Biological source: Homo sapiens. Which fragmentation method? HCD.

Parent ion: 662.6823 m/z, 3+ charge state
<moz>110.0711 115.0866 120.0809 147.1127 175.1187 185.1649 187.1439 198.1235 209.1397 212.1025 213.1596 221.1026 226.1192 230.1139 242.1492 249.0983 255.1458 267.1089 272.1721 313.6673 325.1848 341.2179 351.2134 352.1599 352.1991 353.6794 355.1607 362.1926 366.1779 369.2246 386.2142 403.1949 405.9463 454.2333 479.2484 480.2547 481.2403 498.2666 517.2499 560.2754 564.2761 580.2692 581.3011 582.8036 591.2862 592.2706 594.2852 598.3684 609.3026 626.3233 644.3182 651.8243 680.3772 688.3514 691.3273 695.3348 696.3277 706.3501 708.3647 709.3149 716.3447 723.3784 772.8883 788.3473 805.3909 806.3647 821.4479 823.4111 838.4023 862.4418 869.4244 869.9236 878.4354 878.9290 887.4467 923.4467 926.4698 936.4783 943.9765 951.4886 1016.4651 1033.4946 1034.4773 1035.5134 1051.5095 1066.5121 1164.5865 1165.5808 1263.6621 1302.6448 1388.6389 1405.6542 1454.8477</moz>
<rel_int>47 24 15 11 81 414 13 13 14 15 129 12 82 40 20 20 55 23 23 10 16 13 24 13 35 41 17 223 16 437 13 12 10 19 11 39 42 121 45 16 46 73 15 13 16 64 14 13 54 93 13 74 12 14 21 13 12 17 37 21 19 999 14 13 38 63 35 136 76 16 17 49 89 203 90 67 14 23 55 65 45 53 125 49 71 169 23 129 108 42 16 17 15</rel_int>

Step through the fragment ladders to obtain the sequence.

Precursor: m/z 662.6823; charge: 3+; neutral mass: 1985.025 Da.

Beginning at water plus a proton (19.018), read the y ions from the C-terminus:
y1 175.1187: +156.1009 = R
y2 272.1721: +97.0534 = P
y3 369.2246: +97.0525 = P
y4 498.2666: +129.0420 = E
y5 626.3233: +128.0567 = Q
y6 723.3784: +97.0551 = P
y7 838.4023: +115.0239 = D
y8 951.4886: +113.0863 = L/I
y9 1066.5121: +115.0235 = D
y10 1165.5808: +99.0687 = V
y11 1302.6448: +137.0640 = H
Whole peptide (MH+) minus the last y ion: 683.39 = an unassigned stretch

b series (read from the N-terminus; start 1.007, a proton):
b2 213.1596: +212.1523 = possibly L/I + V
b3 341.2179: +128.0583 = Q
b? 821.4479: +480.2300 = an unassigned stretch
b? 1263.6621: +442.2142 = an unassigned stretch

Given the precursor mass, the b ion at 341.2179 and the y ion at 1302.6448 break bonds that are 343.18 apart: an unassigned stretch

These singly charged ions give only part of the sequence: <gap 212.1523>Q<gap 343.18>HVDLDPQEPPR. I and L are not distinguished.

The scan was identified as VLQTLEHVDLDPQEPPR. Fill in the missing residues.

212.1523: VL, 212.152 by calculation
343.18: TLE, 343.174 by calculation
Its calculated mass is 1985.022 Da, and the precursor gives 1985.025.

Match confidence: almost certain, 99%
Marked peaks: y6 = 723.38, y3 = 369.22, a2 = 185.16, y6 2+ = 362.19, y15-NH3 2+ = 878.93, y9 = 1066.51, y14 2+ = 823.41, y10 = 1165.58, b2 = 213.16, y4 = 498.27, b11 = 1263.66, y5 = 626.32, y15 2+ = 887.45, y15-H2O 2+ = 878.44, int PQ = 226.12, y1 = 175.12, y7 = 838.40, y11 2+ = 651.82, y8 = 951.49, y2-NH3 = 255.15, y16 2+ = 943.98, y5-NH3 = 609.30, imm(H) = 110.07, y4-NH3 = 481.24, y11 = 1302.64, y6-NH3 2+ = 353.68, int QT = 230.11, y4-H2O = 480.25, y3-NH3 = 352.20, b7 = 821.45, y3-H2O = 351.21, int EH = 267.11, y2 = 272.17, int LQ = 242.15, int EH-H2O = 249.10, y12 2+ = 716.34, int PQE = 355.16, y6-NH3 = 706.35, int EHV = 366.18, int QT-H2O = 212.10, y13 2+ = 772.89, b3 = 341.22, int HVD = 352.16, int PQ-CO = 198.12, y5 2+ = 313.67